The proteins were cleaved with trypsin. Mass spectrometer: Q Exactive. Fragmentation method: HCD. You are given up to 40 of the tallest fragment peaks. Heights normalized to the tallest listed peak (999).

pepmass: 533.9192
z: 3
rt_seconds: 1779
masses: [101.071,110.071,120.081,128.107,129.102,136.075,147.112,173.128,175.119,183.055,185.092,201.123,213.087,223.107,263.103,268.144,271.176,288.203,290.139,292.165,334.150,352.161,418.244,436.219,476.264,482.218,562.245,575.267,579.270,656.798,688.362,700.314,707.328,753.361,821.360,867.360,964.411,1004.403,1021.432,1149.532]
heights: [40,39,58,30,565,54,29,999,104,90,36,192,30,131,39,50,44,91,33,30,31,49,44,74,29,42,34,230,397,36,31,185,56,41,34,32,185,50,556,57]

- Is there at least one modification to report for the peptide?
  Yes; carbamidomethylation on C8 and carbamidomethylation on C12.

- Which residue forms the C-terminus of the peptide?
  The residue is arginine (R).

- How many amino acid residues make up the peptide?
  13 residues.

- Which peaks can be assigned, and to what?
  {"immonium Q": 101.07, "immonium F": 120.08, "immonium Y": 136.08, "a2": 173.13, "y1": 175.12, "b2": 201.12, "y4^2": 290.14, "internal YK": 292.17, "internal SYKG": 436.22, "y3": 482.22, "y4-NH3": 562.25, "y9^2": 575.27, "y4": 579.27, "y10^2": 656.80, "y11^2": 700.31, "y5": 707.33, "y6": 867.36, "y7": 964.41, "y8-NH3": 1004.40, "y8": 1021.43, "y9": 1149.53}

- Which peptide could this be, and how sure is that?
  SLSYKGPC(+57.02)QPFC(+57.02)R - almost certain

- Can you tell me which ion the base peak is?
  mz=173.128; ion=a2; description=the first 2 residues (SL), charge 1+, minus CO